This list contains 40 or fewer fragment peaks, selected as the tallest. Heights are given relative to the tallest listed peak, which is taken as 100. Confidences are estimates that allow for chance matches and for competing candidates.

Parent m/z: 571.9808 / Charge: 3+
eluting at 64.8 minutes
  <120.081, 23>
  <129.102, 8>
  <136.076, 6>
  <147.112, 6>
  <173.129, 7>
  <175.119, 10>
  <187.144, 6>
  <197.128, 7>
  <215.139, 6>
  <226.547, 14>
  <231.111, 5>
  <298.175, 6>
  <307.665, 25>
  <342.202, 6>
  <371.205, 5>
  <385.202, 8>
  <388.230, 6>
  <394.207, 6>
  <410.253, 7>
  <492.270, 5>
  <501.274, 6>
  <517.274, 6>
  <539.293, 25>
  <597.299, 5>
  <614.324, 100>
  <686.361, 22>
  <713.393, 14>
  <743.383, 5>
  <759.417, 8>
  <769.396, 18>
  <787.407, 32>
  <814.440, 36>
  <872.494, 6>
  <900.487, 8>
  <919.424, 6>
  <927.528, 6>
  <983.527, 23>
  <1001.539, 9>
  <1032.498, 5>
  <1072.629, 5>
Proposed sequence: RGPVEFTITVPENVR (confidence 0.99)
Modifications: none; Molecular formula: C76H124N22O23; Backbone bonds with an ion: 10 of 14; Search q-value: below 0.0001; Source protein: Ribosome biogenesis GTPase YqeH (Ferpe_1604, H9UDS0); Position in protein: 336-350; Taxon: Fervidobacterium pennivorans
Fragment ions: 120.081 = immonium F, 175.119 = y1, 187.144 = int(TI-28), 197.128 = int(PV), 215.139 = int(TI), 298.175 = int(TVP), 307.665 = y5^2+, 371.205 = y3-17, 385.202 = b7-18^2+, 388.230 = y3, 394.207 = b7^2+, 410.253 = b4, 492.270 = b9-18^2+, 501.274 = b9^2+, 517.274 = y4, 539.293 = b5, 597.299 = y5-17, 614.324 = y5, 686.361 = b6, 713.393 = y6, 759.417 = a7, 769.396 = b7-18, 787.407 = b7, 814.440 = y7, 872.494 = a8, 900.487 = b8, 927.528 = y8, 983.527 = b9-18, 1001.539 = b9

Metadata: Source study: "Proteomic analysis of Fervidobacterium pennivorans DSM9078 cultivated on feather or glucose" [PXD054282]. The sample analysed here came from Fervidobacterium pennivorans DSM 9078. Experimental condition: strain: DSM 9078; genome: CP003260. enzyme=trypsin. Data were collected on Orbitrap Exploris 480.